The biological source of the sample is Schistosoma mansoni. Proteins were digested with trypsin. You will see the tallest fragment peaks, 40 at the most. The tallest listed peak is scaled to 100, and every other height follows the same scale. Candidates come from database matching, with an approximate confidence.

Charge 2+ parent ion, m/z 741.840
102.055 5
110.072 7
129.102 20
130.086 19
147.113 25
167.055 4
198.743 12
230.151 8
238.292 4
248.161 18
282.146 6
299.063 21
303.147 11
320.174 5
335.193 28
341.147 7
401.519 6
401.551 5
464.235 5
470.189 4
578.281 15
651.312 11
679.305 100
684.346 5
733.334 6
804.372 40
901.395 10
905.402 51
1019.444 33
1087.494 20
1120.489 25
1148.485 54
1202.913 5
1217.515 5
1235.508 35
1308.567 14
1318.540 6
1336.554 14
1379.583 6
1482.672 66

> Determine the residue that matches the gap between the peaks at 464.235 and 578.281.
Subtraction gives 114.046, which matches the residue mass of asparagine (N) (114.043).

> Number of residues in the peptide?
Residues: 12.

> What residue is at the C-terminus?
K, lysine.

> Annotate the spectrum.
102.055,E immonium
129.102,y1-H2O
130.086,y1-NH3
147.113,y1
230.151,y2-H2O
248.161,y2
303.147,b2-NH3
320.174,b2
335.193,y3
341.147,internal-PEN
464.235,y4
470.189,internal-EPEN
578.281,y5
651.312,a5
679.305,b5
733.334,parent-NH3^2
804.372,y7
905.402,b7
1019.444,b8
1120.489,a9
1148.485,b9
1217.515,b10-H2O
1235.508,b10
1308.567,a11
1318.540,b11-H2O
1336.554,b11
1482.672,parent

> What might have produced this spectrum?
YRETEPENESTK (0.99)

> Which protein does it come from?
Tetraspanin (A0A3Q0KDF8), residues 130 to 141.

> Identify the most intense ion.
m/z: 679.305 | Ion: b5 | Description: the first 5 residues (YRETE), charge 1+